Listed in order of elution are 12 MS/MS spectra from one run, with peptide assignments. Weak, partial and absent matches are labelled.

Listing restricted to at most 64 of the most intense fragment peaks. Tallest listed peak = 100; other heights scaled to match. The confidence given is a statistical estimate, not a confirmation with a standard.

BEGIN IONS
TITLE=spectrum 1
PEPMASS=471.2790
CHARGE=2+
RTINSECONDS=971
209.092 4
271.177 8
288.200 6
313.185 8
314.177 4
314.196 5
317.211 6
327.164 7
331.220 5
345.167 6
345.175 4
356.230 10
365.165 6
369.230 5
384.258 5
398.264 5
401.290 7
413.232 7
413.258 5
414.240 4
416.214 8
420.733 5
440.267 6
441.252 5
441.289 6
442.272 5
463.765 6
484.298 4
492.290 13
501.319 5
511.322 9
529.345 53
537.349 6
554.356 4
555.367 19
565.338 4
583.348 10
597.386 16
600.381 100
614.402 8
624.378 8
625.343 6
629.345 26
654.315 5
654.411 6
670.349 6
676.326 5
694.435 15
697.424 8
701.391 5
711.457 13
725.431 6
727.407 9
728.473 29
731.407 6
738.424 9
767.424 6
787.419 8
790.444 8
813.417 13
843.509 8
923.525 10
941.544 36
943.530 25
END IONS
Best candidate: ETPIAVRR (outside chance, 35%); alternatively RLATPDLR (outside chance, 20%)
More than one peptide fits the precursor and some of the fragments.
Assigned peaks for the leading candidate: 331.22 (y2), 356.23 (y6++), 413.26 (y3-NH3), 484.30 (y4-NH3), 501.32 (y4), 614.40 (y5), 711.46 (y6), 767.42 (b7), 941.54 (prec)

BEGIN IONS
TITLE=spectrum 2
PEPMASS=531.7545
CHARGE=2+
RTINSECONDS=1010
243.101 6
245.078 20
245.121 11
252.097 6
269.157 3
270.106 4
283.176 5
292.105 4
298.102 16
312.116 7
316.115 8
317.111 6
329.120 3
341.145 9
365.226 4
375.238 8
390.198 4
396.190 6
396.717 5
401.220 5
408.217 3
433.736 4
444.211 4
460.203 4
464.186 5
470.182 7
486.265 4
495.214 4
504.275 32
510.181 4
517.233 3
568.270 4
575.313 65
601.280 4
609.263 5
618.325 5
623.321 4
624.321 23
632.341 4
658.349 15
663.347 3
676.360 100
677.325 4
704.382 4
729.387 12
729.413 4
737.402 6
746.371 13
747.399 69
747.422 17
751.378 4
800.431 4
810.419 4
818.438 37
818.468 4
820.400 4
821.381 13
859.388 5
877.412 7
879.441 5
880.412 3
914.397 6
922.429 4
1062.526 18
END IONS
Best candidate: EDAATAEISR (secure, 99%)
Precursor error: -4.2 ppm; Cleavages seen: 6 of 9; Protein's organism: Escherichia coli; Stretches of unproven order: E1-D2, I8-R10
Assigned peaks: 245.08 (b2), 245.12 (y2-NH3), 298.10 (b3-H2O), 316.12 (b3), 375.24 (y3), 470.18 (b5-H2O), 486.27 (y4-H2O), 504.28 (y4), 575.31 (y5), 658.35 (y6-H2O), 676.36 (y6), 729.39 (y7-H2O), 747.40 (y7), 800.43 (y8-H2O), 818.44 (y8)

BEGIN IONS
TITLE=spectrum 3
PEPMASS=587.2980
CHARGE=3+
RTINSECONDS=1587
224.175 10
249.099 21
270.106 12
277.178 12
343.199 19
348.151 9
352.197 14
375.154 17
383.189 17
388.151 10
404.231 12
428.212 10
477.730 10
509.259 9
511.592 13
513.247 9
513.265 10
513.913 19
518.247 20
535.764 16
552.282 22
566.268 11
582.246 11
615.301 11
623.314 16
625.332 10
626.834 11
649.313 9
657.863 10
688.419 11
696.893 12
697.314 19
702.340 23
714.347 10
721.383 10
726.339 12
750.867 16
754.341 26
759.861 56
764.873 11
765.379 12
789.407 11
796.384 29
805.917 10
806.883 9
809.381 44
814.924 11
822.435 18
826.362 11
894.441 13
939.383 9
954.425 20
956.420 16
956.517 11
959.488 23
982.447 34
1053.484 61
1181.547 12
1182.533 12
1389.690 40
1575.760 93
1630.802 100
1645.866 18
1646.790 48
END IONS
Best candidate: LAGETLSEHEVAQFKT (uncertain, 45%)
Assigned peaks: 428.21 (EVAQ internal), 535.76 (y9-H2O++), 750.87 (y13-H2O++), 759.86 (y13++), 822.44 (y7), 959.49 (y8), 1389.69 (y12), 1575.76 (y14), 1646.79 (y15)

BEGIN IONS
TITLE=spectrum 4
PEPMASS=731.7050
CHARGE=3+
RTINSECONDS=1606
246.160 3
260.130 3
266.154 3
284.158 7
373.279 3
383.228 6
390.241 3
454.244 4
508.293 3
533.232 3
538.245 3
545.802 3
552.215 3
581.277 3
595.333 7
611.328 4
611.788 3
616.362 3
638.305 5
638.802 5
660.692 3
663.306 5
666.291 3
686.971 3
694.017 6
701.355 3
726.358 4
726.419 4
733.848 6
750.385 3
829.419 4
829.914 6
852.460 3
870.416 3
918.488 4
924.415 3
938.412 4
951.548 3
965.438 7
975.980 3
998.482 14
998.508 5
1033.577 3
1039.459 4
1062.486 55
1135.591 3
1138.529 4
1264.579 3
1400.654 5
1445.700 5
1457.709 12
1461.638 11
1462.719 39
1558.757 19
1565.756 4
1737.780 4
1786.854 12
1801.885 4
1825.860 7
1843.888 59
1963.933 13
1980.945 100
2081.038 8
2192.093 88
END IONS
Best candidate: LVHGEVTHADIDIFDREAR (probable, 85%)
Precursor error: -1.9 ppm; Cleavages seen: 8 of 18; Protein's organism: Escherichia coli; Stretches of unproven order: L1-V2, H8-D15, R16-E17, A18-R19
Assigned peaks: 246.16 (y2), 266.15 (y4++), 829.42 (y14++), 829.91 (y14++ 13C), 1457.71 (y12), 1558.76 (y13), 1786.85 (y15), 1801.89 (b16-NH3), 1825.86 (y16-H2O), 1843.89 (y16), 1963.93 (y17-NH3), 1980.95 (y17)

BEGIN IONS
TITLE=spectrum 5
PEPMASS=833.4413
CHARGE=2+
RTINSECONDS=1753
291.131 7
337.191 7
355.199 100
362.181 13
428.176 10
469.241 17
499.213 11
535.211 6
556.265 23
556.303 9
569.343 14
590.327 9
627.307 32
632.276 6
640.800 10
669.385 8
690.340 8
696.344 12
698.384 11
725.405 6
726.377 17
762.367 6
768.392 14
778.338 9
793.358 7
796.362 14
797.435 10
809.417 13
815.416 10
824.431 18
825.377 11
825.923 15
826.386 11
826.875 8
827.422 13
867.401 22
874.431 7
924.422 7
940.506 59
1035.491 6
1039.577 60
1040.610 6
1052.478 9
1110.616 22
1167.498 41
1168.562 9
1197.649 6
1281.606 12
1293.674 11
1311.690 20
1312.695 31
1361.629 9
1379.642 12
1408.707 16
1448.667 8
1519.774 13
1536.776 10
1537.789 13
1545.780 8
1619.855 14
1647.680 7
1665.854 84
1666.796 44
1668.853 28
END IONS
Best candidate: GAIQKAEEIVASNPE(-h2o)K (outside chance, 30%)
Assigned peaks: 337.19 (y3-H2O), 355.20 (y3), 469.24 (y4), 556.27 (y5), 569.34 (b6), 590.33 (b12-H2O++), 627.31 (y6), 698.38 (b7), 726.38 (y7), 809.42 (b8-H2O), 824.43 (prec-H2O++), 827.42 (b8), 940.51 (b9), 1039.58 (b10), 1110.62 (b11), 1197.65 (b12), 1293.67 (b13-H2O), 1311.69 (b13), 1312.70 (b13 13C), 1519.77 (b15)

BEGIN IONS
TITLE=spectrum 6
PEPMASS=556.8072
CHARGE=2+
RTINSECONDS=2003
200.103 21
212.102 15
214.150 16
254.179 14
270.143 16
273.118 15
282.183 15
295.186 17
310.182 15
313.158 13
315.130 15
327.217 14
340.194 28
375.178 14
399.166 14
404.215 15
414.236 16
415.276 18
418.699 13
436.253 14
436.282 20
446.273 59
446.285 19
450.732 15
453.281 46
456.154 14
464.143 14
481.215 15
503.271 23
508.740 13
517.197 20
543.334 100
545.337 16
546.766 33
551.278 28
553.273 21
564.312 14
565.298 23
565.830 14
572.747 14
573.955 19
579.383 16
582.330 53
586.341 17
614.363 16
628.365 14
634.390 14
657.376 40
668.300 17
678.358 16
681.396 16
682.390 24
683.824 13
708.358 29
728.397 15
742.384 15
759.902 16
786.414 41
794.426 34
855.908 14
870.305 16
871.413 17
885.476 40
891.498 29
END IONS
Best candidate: LNVENPKLW (secure, 99%)
Precursor error: -2.5 ppm; Cleavages seen: 5 of 8; Protein's organism: Escherichia coli; Stretches of unproven order: L1-N2, K7-W9
Assigned peaks: 310.18 (b3-NH3), 446.27 (y3), 453.28 (NPKL internal), 543.33 (y4), 657.38 (y5), 786.41 (y6), 885.48 (y7), 891.50 (b8-NH3)

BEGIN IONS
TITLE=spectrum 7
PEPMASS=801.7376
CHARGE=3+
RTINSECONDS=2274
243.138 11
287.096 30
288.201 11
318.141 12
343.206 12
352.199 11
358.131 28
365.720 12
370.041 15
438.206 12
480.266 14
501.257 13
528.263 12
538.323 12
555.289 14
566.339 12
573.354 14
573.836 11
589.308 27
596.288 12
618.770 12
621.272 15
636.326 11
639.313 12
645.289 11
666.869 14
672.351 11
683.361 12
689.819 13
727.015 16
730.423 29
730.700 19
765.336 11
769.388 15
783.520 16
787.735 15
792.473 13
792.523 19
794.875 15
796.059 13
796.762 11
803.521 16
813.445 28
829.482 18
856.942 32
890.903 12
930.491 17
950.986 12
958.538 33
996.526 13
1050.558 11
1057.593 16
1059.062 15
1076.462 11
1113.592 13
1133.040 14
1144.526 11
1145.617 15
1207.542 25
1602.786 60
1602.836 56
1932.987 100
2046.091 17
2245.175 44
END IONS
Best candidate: (carb)-DGAALGYSHGFNIVEVGEQIRK (outside chance, 35%)
Assigned peaks: 287.10 (b3), 358.13 (b4), 365.72 (y6++), 730.42 (y6), 796.06 (prec-NH3+++), 813.45 (y14++), 829.48 (y7), 856.94 (y15++), 958.54 (y8), 1050.56 (y19-NH3++), 1057.59 (y9), 1059.06 (y19++), 1932.99 (y17), 2046.09 (y18), 2245.18 (y21)

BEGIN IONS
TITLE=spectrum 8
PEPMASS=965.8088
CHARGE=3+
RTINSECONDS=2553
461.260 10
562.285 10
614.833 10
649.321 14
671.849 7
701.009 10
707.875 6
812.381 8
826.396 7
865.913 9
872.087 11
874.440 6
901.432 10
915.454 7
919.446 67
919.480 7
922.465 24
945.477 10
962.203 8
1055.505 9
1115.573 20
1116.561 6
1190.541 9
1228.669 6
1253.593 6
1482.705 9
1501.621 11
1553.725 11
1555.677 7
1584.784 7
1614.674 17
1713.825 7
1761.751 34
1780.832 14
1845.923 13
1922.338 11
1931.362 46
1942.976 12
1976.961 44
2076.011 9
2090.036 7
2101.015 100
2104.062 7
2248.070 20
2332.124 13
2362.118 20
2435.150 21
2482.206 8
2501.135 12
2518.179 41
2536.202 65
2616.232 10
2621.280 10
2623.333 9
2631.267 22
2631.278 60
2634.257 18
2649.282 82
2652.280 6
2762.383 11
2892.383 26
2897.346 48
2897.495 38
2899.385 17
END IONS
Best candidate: LATEFSGNVPVLNAGDGSNQHPTQTLLD (probable, 90%)
Precursor error: -0.0 ppm; Cleavages seen: 13 of 27; Protein's organism: Escherichia coli; Stretches of unproven order: L1-F5, G7-N8, P10-V11, G15-G17, S18-Q24
Assigned peaks: 461.26 (y4), 562.29 (b5), 649.32 (b6), 901.43 (b9-H2O), 919.45 (b9), 1115.57 (b11), 1228.67 (b12), 1253.59 (y11), 1482.71 (y14), 1553.73 (y15), 1780.83 (y17), 1976.96 (y19), 2076.01 (y20), 2435.15 (b24), 2518.18 (b25-H2O), 2536.20 (b25), 2621.28 (a26), 2631.28 (b26-H2O), 2649.28 (b26), 2762.38 (b27)

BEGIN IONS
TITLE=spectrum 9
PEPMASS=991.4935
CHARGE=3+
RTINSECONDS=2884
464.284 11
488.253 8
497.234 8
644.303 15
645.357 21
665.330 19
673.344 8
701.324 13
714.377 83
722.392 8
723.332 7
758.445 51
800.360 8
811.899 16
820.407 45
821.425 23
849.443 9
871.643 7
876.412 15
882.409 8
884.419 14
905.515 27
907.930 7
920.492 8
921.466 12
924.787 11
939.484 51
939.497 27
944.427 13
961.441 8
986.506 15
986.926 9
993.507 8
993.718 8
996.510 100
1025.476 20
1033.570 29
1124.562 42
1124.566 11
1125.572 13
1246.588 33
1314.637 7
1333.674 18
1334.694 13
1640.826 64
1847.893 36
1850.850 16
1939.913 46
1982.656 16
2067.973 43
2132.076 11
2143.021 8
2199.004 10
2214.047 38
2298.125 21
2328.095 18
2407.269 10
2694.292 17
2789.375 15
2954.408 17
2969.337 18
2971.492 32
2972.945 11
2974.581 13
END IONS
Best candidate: AIPTVYLFQN(deam)GQPVDGFQGPQPEEAIR (favoured, 80%); alternatively AIPTVYLFQNGQ(deam)PVDGFQGPQPEEAIR (outside chance, 5%)
Positional isomers that this scan does not fully resolve.
Protein's organism: Escherichia coli
Assigned peaks for the leading candidate: 464.28 (b5-H2O), 644.30 (PVDGFQ internal), 645.36 (b6), 714.38 (y6), 758.45 (b7), 811.90 (y15-NH3++), 820.41 (y15++), 905.52 (b8), 939.48 (y8), 996.51 (y9), 1025.48 (y19-H2O++), 1033.57 (b9), 1124.57 (y10), 1125.57 (y10 13C), 1333.67 (b12), 1939.91 (y18), 2067.97 (y19)

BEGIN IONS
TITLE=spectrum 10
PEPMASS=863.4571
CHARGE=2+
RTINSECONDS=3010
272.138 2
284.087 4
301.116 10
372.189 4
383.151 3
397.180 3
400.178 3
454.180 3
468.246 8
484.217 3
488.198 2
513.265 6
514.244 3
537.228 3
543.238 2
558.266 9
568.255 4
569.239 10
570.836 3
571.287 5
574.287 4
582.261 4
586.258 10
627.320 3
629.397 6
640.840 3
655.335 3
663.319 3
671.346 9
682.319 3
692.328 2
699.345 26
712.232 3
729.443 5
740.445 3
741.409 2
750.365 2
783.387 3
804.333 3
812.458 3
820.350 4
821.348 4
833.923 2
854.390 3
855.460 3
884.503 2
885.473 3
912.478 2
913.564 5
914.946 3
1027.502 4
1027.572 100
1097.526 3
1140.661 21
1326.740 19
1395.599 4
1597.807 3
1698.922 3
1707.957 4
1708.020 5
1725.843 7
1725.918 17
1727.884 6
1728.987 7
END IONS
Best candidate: GQDVWLPAETLDLIR (probable, 90%)
Precursor error: -5.8 ppm; Cleavages seen: 5 of 14; Protein's organism: Escherichia coli; Stretches of unproven order: G1-D3, P7-T10, L11-R15
Assigned peaks: 284.09 (b3-NH3), 301.12 (b3), 372.19 (a4), 383.15 (b4-NH3), 400.18 (b4), 558.27 (a5), 568.26 (b5-H2O), 569.24 (b5-NH3), 570.84 (y10++), 586.26 (b5), 629.40 (y5), 671.35 (a6), 682.32 (b6-NH3), 699.35 (b6), 1027.57 (y9), 1097.53 (b10), 1140.66 (y10), 1326.74 (y11), 1725.92 (prec)

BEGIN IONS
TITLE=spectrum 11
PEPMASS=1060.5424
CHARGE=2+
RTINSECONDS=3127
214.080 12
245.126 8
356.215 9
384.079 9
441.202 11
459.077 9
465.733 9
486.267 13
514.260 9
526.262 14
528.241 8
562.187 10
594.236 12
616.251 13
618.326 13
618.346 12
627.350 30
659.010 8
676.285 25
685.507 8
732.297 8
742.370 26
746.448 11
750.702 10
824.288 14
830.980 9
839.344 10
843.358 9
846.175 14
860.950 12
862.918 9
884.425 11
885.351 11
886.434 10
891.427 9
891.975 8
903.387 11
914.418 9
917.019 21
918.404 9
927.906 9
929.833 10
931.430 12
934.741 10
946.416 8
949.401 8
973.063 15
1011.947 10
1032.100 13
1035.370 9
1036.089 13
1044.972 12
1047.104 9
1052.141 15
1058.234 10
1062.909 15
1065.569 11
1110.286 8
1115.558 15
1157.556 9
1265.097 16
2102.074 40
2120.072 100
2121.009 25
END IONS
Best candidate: NTQAVLDGSLDQFIEASLKA (favoured, 65%)
Assigned peaks: 486.27 (a5), 514.26 (b5), 618.35 (y6), 627.35 (b6), 742.37 (b7), 886.43 (b9)

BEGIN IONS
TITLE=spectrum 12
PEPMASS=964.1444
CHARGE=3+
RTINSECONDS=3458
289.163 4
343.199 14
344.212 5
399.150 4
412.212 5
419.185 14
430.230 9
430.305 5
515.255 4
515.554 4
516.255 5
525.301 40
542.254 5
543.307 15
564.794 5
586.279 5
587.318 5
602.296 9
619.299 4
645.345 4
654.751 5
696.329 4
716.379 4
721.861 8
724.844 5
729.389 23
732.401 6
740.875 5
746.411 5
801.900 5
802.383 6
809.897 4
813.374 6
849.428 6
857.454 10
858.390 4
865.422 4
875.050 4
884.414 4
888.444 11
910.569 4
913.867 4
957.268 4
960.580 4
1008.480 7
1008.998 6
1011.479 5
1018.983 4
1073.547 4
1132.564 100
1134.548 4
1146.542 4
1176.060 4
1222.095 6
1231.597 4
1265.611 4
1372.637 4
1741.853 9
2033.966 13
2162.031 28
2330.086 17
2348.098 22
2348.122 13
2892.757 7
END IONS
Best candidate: (carb)-VTVSLWQGETQVASGTAPFGGEIIDER (uncertain, 40%)
Assigned peaks: 343.20 (b3), 412.21 (b4-H2O), 419.19 (y3), 430.23 (b4), 515.26 (y4-NH3), 525.30 (b5-H2O), 543.31 (b5), 602.30 (y11++), 645.35 (y5), 724.84 (y14++), 729.39 (b6), 809.90 (y16++), 857.45 (b7), 865.42 (y17-NH3++), 888.44 (y8), 1008.48 (y20-H2O++), 1009.00 (y20-NH3++), 1132.56 (y10), 1222.10 (y23-H2O++), 1265.61 (y24-H2O++), 1741.85 (b17-NH3), 2033.97 (y20), 2162.03 (y21), 2330.09 (y22-H2O), 2348.12 (y22)

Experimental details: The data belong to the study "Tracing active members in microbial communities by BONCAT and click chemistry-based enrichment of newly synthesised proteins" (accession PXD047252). Organisms in this study: Saccharomyces cerevisiae and Escherichia coli str. K-12 substr. W3110. The study develops a workflow to enrich newly synthesised proteins labelled by BONCAT (azidohomoalanine) using click chemistry and streptavidin affinity capture for metaproteomics. It was tested on a mixture of AHA-labelled E. coli shifted from glucose to lactose and unlabelled yeast. It was then applied to a laboratory biogas reactor community shifted from glucose to ethanol. The enzyme used for digestion was trypsin. Which instrument? Bruker Daltonics timsTOF series.